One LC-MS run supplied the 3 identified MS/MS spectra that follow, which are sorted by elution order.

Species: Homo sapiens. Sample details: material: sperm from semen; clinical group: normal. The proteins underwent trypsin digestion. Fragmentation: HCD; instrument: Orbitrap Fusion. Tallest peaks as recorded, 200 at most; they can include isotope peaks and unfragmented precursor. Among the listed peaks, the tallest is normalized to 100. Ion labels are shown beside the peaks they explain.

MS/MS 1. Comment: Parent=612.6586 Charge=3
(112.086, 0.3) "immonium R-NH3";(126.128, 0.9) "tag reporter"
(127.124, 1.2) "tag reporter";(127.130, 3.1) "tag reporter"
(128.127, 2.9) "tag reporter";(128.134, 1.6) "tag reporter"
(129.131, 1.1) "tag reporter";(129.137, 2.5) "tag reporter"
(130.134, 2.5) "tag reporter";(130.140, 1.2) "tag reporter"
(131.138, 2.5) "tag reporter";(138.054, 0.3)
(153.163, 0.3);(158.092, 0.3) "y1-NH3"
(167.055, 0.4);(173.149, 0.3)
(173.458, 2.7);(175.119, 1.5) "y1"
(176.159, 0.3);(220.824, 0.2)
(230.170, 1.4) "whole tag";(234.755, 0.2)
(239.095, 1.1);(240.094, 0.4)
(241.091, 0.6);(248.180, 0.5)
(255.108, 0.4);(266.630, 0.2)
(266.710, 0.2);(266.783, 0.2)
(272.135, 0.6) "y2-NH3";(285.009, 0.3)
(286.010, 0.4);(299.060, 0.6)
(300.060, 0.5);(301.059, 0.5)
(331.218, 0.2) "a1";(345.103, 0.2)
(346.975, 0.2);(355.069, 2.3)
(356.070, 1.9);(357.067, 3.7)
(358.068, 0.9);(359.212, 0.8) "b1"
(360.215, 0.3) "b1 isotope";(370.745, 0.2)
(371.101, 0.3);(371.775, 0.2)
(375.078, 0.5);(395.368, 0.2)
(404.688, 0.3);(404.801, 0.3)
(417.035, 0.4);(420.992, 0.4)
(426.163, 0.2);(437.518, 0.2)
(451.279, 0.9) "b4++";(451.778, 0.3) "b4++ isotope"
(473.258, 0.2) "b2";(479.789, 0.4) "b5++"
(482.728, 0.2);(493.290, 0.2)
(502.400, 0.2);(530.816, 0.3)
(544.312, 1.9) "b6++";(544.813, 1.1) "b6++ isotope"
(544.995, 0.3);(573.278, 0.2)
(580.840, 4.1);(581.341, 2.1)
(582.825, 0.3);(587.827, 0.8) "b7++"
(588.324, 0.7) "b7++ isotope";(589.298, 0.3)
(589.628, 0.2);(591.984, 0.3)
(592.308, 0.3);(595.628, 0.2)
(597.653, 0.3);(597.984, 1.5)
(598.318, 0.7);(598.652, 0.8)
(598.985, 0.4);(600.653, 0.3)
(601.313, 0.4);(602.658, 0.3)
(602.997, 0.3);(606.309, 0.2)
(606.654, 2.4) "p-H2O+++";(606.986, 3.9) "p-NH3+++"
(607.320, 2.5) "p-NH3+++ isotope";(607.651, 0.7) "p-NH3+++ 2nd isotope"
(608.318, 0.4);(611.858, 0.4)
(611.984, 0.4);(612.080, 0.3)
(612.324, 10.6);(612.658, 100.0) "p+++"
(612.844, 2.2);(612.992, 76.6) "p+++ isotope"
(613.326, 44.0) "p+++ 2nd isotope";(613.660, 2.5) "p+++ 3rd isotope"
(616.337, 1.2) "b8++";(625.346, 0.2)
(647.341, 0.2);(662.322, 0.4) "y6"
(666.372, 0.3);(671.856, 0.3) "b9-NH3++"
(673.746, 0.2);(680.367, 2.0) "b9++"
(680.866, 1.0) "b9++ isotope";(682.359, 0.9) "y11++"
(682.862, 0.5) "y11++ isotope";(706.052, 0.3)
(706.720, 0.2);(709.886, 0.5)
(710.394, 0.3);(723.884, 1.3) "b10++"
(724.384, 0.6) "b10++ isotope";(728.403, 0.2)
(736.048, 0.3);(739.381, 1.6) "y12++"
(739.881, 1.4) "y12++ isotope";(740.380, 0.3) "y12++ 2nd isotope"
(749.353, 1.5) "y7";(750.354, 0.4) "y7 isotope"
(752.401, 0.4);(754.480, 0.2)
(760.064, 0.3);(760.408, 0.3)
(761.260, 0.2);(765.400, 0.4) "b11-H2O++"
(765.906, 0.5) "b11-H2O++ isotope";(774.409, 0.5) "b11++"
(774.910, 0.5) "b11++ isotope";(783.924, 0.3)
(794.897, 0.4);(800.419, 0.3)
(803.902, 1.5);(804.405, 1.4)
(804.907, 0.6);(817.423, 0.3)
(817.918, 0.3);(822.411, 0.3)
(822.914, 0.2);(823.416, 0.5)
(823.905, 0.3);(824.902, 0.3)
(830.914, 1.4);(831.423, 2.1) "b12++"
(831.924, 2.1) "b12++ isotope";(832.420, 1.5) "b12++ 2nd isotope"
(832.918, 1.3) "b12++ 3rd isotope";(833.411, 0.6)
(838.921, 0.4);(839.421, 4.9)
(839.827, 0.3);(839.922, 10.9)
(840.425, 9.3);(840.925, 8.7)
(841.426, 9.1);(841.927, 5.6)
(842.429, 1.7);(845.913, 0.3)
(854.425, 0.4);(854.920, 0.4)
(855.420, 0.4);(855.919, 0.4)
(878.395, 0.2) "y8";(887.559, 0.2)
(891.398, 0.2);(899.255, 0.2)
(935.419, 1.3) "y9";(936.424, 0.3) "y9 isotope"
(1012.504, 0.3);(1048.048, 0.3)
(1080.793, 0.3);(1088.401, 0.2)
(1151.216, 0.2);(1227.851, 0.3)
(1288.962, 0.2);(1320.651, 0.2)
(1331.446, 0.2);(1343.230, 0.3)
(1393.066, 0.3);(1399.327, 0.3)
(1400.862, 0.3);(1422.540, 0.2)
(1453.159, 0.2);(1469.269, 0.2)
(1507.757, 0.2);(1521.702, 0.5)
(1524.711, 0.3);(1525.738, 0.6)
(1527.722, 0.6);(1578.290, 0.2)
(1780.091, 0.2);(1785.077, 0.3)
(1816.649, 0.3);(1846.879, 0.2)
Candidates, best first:
  (+229.16)-ENAK(+229.16)GESGQSTNR: 99%
Monoisotopic mass: 1834.9539 Da
Share of listed intensity explained: 70%
Cleavages seen: 11 of 12

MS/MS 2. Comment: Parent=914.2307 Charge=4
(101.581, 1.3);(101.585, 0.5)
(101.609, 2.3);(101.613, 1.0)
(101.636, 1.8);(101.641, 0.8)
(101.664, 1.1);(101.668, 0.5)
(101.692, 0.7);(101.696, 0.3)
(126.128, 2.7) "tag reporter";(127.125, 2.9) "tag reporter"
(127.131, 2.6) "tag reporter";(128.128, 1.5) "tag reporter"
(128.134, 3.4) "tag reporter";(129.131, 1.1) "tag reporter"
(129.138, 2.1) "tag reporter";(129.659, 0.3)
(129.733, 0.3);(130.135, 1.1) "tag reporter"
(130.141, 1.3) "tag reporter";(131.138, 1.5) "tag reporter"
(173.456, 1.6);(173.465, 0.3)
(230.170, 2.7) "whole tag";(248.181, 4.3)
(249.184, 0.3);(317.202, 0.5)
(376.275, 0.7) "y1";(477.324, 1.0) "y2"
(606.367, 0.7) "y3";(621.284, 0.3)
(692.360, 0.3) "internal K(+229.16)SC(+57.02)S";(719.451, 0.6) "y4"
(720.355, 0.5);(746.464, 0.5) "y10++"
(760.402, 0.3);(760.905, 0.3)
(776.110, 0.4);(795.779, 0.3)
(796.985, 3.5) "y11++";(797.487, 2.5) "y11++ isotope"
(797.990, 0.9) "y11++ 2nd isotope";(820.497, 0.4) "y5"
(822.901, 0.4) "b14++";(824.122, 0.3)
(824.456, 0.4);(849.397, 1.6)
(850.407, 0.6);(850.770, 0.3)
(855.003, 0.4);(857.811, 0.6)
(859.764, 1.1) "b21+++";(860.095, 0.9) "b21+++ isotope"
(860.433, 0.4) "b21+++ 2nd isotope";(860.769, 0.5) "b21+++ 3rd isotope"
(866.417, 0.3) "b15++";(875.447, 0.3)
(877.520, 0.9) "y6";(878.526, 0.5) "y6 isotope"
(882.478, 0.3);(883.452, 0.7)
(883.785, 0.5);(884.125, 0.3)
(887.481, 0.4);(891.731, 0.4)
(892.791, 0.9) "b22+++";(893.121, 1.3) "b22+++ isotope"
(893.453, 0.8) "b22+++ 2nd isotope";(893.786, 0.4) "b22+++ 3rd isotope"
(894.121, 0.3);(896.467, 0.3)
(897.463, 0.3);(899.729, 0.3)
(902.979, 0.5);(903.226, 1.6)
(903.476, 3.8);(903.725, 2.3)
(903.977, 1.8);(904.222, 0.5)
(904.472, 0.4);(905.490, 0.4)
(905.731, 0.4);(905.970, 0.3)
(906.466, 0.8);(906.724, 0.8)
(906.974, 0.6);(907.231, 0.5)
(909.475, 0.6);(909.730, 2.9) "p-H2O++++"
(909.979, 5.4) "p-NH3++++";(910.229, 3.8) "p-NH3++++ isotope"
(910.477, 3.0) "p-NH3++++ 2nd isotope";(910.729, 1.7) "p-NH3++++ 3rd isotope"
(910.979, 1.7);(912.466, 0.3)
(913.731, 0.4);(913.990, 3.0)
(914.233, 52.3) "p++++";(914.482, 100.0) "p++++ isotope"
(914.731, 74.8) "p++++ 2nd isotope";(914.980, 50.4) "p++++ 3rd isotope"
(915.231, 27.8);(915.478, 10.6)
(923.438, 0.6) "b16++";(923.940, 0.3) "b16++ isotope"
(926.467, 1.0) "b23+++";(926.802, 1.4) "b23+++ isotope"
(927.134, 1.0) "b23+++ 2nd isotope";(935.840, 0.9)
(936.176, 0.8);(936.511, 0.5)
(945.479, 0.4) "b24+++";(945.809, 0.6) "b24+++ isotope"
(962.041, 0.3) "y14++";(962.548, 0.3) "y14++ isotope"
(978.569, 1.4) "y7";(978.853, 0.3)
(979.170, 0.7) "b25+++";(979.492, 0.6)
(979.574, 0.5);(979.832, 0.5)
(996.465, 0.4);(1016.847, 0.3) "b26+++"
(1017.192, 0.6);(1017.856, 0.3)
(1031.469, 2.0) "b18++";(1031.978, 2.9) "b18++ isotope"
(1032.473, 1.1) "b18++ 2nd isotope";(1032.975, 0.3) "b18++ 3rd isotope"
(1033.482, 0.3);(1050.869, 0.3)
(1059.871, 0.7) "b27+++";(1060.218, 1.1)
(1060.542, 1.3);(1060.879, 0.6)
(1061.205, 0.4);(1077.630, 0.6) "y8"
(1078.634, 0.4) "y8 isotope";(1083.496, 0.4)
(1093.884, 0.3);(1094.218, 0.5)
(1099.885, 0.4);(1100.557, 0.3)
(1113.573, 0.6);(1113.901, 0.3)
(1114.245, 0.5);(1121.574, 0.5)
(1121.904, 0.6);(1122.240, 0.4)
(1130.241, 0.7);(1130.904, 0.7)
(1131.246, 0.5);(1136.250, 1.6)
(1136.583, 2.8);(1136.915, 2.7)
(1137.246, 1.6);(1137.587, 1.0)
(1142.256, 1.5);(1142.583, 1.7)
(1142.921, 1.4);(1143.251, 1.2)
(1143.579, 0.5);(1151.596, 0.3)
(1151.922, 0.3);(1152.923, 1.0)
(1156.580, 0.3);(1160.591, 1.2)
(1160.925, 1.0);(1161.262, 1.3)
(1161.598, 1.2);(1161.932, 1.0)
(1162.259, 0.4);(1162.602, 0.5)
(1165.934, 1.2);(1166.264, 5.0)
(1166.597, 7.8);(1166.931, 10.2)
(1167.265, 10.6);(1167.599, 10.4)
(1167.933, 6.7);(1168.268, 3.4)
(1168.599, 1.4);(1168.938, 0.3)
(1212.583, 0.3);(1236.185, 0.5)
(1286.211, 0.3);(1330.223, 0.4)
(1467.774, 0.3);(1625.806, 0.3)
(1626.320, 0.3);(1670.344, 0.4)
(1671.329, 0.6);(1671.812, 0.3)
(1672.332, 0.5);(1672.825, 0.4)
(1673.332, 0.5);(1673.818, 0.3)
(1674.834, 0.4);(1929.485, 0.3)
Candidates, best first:
  TK(+229.16)SC(+57.02)SGVEFSTSGSSNTDTGK(+229.16)VTGTLETK(+229.16): 90%
Monoisotopic mass: 3652.8710 Da
Share of listed intensity explained: 65%
Cleavages seen: 13 of 28

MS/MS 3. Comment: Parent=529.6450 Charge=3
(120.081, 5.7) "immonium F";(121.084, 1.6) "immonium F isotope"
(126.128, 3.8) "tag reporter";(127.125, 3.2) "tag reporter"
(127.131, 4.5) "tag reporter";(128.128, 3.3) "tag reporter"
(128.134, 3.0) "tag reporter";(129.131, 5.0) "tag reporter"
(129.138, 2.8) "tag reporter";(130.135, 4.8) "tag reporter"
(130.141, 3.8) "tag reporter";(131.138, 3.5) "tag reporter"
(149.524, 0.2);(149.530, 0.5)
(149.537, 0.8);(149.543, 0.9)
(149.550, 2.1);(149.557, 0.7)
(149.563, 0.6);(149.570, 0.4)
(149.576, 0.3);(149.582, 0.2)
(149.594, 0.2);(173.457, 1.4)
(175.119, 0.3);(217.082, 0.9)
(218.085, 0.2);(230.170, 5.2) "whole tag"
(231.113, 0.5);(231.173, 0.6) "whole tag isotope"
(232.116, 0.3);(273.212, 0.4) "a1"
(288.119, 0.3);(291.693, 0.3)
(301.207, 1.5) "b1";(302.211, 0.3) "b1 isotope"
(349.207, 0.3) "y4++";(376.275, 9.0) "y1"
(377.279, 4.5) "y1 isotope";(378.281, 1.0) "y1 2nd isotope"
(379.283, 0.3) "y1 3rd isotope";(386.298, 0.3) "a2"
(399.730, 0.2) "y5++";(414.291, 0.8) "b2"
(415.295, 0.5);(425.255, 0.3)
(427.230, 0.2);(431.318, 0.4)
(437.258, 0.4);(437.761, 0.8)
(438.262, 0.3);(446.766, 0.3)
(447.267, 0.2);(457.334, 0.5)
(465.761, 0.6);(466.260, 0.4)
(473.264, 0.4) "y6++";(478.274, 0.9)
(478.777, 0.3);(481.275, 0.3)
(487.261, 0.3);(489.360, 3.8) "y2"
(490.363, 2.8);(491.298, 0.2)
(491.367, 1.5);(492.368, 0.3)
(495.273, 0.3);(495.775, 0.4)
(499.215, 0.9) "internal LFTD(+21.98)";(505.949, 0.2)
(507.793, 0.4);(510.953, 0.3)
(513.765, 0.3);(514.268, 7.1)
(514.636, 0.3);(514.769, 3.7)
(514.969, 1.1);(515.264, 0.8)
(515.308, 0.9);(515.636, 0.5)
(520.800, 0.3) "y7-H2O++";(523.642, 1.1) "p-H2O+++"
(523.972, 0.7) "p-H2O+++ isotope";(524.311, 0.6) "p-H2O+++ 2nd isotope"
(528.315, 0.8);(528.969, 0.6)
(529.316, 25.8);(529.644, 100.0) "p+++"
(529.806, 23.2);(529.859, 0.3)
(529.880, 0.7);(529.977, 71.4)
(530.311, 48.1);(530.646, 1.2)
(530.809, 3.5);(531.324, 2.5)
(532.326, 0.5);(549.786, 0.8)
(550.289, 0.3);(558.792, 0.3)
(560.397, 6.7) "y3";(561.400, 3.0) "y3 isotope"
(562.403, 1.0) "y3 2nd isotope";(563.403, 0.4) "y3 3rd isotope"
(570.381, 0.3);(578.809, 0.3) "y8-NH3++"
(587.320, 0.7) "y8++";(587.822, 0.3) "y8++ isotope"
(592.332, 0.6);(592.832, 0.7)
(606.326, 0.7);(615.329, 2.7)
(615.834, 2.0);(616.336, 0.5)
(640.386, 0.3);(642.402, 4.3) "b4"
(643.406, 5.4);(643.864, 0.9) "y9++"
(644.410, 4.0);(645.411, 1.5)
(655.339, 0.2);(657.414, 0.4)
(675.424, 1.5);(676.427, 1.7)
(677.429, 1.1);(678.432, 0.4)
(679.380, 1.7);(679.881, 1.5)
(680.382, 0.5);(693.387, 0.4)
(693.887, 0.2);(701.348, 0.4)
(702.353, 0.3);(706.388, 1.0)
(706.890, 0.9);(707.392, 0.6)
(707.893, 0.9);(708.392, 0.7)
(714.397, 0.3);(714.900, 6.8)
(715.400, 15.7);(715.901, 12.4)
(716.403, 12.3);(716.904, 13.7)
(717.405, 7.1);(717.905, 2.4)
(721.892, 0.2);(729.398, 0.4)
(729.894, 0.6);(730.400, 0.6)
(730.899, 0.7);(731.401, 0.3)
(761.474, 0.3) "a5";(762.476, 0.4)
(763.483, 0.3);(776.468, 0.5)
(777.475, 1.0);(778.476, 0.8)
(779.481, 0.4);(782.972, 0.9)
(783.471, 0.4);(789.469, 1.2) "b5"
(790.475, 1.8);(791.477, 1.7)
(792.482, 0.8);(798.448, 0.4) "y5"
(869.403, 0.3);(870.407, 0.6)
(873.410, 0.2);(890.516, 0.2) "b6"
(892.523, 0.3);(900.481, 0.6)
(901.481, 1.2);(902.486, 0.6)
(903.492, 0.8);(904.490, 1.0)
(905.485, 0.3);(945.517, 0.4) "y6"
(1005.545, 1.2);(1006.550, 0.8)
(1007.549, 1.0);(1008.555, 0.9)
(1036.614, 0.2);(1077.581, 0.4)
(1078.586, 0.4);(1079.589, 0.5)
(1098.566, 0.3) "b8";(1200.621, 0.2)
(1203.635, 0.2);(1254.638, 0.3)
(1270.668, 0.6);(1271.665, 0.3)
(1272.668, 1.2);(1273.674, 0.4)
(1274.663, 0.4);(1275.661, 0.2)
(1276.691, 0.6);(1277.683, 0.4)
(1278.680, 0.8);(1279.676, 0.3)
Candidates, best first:
  (+229.16)-AIDLFTDAIK(+229.16) + a sodium ion in place of a proton (+21.982 Da) (site open): 90%